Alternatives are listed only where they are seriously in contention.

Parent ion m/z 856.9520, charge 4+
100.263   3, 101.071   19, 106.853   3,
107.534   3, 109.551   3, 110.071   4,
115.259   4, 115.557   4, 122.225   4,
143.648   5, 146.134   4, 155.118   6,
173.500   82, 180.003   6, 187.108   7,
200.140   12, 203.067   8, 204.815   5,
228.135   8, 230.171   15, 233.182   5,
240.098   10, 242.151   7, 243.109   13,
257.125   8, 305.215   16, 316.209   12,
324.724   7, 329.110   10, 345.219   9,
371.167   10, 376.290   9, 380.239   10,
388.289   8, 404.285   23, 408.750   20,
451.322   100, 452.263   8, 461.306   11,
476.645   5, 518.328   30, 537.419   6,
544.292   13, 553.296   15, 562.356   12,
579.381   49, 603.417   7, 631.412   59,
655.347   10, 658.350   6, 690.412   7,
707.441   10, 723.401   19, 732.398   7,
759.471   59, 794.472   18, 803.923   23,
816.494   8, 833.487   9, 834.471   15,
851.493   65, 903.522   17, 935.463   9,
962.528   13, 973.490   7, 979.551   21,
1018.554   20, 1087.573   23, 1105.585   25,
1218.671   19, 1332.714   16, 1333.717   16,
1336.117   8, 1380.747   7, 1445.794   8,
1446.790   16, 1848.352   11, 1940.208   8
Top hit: [TMTpro]-VGGLQGSDSLNIQQNQTSGGSLQGSQQK[TMTpro], 99%
Mods: a TMTpro tag on the N-terminus and a TMTpro tag on K28
Calculated mass: 3423.7839 Da
Mass error: -1.5 ppm
Share of listed intensity explained: 66%
Bonds covered: 19 of 27
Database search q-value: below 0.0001
Protein's organism: Mus musculus
Stretches of unproven order: Q13-T17, S18-L22
Fragment ions: 101.071 (immonium Q); 200.140 (int(LN-CO)); 203.067 (int(SD)); 228.135 (int(LN)); 242.151 (int(LQ)); 243.109 (int(QN)); 257.125 (int(QQ)); 305.215 (tag ion); 371.167 (int(QQN)); 376.290 (a1); 404.285 (b1); 451.322 (y1); 461.306 (b2); 518.328 (b3); 562.356 (y2-NH3); 579.381 (y2); 603.417 (a4); 631.412 (b4); 690.412 (y3-NH3); 707.441 (y3); 732.398 (y12-H2O^2+); 759.471 (b5); 794.472 (y4); 816.494 (b6); 833.487 (y5-H2O); 834.471 (y5-NH3); 851.493 (y5); 903.522 (b7); 962.528 (y6-NH3); 979.551 (y6); 1018.554 (b8); 1087.573 (b9-H2O); 1105.585 (b9); 1218.671 (b10); 1332.714 (b11); 1333.717 (b11 iso1); 1380.747 (y11); 1445.794 (b12)

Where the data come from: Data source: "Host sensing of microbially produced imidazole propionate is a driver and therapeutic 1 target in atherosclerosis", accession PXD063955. The biological material was derived from Mus musculus. Proteolysis was carried out with trypsin. Fragment spectra were generated by HCD and measured on Orbitrap Fusion.